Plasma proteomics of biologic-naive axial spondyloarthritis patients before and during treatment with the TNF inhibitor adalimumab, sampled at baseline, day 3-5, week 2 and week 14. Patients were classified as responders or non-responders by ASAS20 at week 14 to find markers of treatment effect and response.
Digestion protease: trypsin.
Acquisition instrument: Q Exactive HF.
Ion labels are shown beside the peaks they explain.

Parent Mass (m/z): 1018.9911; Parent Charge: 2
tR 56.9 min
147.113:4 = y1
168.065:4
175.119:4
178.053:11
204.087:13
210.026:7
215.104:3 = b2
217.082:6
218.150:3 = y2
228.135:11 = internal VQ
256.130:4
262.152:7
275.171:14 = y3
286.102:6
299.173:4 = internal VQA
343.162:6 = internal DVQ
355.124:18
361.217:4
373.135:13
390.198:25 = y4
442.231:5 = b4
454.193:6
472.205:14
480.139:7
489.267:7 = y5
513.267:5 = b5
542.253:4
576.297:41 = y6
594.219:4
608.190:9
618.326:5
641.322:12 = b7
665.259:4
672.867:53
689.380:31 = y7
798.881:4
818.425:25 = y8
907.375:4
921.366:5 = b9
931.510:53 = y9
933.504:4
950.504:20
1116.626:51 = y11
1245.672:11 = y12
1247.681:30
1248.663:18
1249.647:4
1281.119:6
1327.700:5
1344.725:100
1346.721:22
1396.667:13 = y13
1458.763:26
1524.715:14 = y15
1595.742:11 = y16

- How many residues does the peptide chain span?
  A total of 20 residues.

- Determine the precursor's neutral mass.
  Mass (neutral) 2035.968 Da, computed as (m/z − 1.00728) × 2.

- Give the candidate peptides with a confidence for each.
  VDVQAGAC[+47.9847]EGKLELSVDGAK
Match probability: 90%

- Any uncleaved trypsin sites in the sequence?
  1 left uncut: after K11.

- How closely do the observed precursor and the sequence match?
  Theory gives m/z 1018.9939; the error is then -2.7 ppm.

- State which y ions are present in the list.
  y1, y2, y3, y4, y5, y6, y7, y8, y9, y11, y12, y13, y15 and y16.